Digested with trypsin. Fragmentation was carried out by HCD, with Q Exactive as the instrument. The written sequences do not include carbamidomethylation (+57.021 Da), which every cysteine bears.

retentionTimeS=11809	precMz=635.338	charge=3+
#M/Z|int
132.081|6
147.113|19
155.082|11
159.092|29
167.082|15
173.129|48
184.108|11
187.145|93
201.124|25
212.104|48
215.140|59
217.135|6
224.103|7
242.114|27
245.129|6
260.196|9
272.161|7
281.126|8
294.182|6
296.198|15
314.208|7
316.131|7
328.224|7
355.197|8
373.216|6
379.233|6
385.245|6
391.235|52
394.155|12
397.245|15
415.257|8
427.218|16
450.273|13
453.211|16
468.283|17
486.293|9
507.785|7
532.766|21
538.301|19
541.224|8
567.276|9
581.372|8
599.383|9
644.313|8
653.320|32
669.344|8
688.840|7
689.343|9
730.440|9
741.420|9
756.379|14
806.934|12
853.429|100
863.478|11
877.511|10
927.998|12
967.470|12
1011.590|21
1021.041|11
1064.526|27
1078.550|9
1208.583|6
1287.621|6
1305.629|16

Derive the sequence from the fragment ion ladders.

Precursor m/z 635.338, charge 3+, neutral mass 1902.992 Da.

In the y series, reading runs from the C-terminus and begins at water plus a proton (19.018):
y1 147.113: +128.095 = K
y2 294.182: +147.069 = F
y3 391.235: +97.053 = P
y4 538.301: +147.066 = F
y5 669.344: +131.043 = M
y6 756.379: +87.035 = S
y7 853.429: +97.050 = P
y8 967.470: +114.041 = N
y9 1064.526: +97.056 = P
y11 1208.583: +144.057 = tentatively G + S, order unknown
y12 1305.629: +97.046 = P
Beyond the last y ion, up to the whole peptide (MH+): 598.37 = a gap, left open

Beginning at a proton (1.007), read the b ions from the N-terminus:
b2 215.140: +214.133 = tentatively L/I + T, order unknown
b3 328.224: +113.084 = L/I
b4 415.257: +87.033 = S
b6 599.383: +184.126 = tentatively A + L/I, order unknown

These steps get as far as [214.133 Da]LS[184.126 Da]P[144.057 Da]PNPSMFPFK, leaving the gaps open. Leu and Ile weigh the same, so both are written L.

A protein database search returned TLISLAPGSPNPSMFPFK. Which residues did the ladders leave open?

TL weighs 214.132, for the gap of 214.133.
LA weighs 184.121, for the gap of 184.126.
GS weighs 144.053, for the gap of 144.057.
Peptide mass: 1902.991 Da (calculated).

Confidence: firm, 99%
Peak identities: 147.113 y1 | 294.182 y2 | 391.235 y3 | 538.301 y4 | 669.344 y5 | 756.379 y6 | 853.429 y7 | 427.218 y7^2 | 967.470 y8 | 1064.526 y9 | 532.766 y9^2 | 1208.583 y11 | 1305.629 y12 | 653.320 y12^2 | 688.840 y13^2 | 215.140 b2 | 328.224 b3 | 415.257 b4 | 599.383 b6 | 567.276 y10-18^2 | 1287.621 y12-18 | 644.313 y12-18^2 | 397.245 b4-18 | 581.372 b6-18 | 187.145 a2 | 155.082 internal PG | 173.129 internal IS-28 | 184.108 internal PN-28 | 201.124 internal IS | 212.104 internal PN | 217.135 internal FP-28 | 224.103 internal PGS-18 | 242.114 internal PGS | 245.129 internal FP | 272.161 internal SLA | 296.198 internal LIS-18 | 314.208 internal LIS | 316.131 internal PSM | 385.245 internal ISLA | 453.211 internal PGSPN | 689.343 y13^2 M+1